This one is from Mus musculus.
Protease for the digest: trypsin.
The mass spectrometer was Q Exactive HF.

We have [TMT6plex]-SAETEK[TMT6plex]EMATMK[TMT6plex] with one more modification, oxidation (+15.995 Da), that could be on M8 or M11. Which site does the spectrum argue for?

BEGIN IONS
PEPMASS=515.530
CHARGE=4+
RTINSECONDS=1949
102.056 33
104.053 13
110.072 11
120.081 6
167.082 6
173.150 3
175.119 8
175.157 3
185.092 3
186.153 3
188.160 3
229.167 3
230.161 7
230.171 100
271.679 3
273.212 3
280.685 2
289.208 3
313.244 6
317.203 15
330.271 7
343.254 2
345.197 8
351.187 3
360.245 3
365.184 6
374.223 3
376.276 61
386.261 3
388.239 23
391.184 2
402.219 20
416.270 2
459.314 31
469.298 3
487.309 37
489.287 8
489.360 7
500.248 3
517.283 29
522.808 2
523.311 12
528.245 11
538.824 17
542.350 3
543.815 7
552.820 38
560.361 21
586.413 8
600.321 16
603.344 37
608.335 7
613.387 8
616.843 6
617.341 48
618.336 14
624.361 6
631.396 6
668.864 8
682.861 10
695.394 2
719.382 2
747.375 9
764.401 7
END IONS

Localization to M11 is in line with y2 at 523.311, y3 at 624.361 and b8++ at 682.861; localization to M8 is not. The position is M11, as in [TMT6plex]-SAETEK[TMT6plex]EMATM[Oxidation]K[TMT6plex].

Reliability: 0.90
Assigned peaks: 102.056 -> Imm-E, 104.053 -> Imm-M, 230.171 -> whole tag, 289.208 -> a1, 317.203 -> b1, 360.245 -> a2, 376.276 -> y1, 388.239 -> b2, 459.314 -> y2-CH4SO, 469.298 -> internal EK[TMT6plex]-H2O, 487.309 -> internal EK[TMT6plex], 489.287 -> a3, 517.283 -> b3, 523.311 -> y2, 543.815 -> b6-H2O++, 552.820 -> b6++, 560.361 -> y3-CH4SO, 600.321 -> b4-H2O, 608.335 -> b7-H2O++, 617.341 -> b7++, 618.336 -> b4, 624.361 -> y3, 631.396 -> y4-CH4SO, 682.861 -> b8++, 695.394 -> y4, 719.382 -> a5, 747.375 -> b5